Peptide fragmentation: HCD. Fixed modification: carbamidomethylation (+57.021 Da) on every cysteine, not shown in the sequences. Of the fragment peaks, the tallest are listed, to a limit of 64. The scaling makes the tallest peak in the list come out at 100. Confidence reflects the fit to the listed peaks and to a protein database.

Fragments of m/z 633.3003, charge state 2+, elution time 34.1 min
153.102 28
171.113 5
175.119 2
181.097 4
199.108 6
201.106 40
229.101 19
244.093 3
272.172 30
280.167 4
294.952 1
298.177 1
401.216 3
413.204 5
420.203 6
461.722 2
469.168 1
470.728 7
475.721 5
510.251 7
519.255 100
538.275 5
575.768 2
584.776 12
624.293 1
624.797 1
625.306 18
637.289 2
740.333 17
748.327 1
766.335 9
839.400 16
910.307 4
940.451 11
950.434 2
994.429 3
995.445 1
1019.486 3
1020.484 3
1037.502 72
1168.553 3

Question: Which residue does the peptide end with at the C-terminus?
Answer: It is arginine (R).

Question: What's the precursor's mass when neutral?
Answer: The expression (m/z − 1.00728) × 2 evaluates to 1264.586 Da.

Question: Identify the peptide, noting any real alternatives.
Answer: PMPTVDSHEPR 0.99

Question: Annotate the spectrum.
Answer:
- y1, 175.119
- y2, 272.172
- y3, 401.216
- y4, 538.275
- y5, 625.306
- y6, 740.333
- y7, 839.400
- y7(2+), 420.203
- y8, 940.451
- y8(2+), 470.728
- y9, 1037.502
- y9(2+), 519.255
- y10, 1168.553
- y10(2+), 584.776
- b2, 229.101
- b9, 994.429
- y8-18(2+), 461.722
- y9-18, 1019.486
- y9-17, 1020.484
- y9-18(2+), 510.251
- y10-18(2+), 575.768
- a2, 201.106
- precursor-18(2+), 624.293
- internal-PT-28, 171.113
- internal-PT-18, 181.097
- internal-PT, 199.108
- internal-PTV-18, 280.167
- internal-PTV, 298.177
- internal-PTVD, 413.204
- internal-DSHE, 469.168
- precursor-18(2+) M+1, 624.797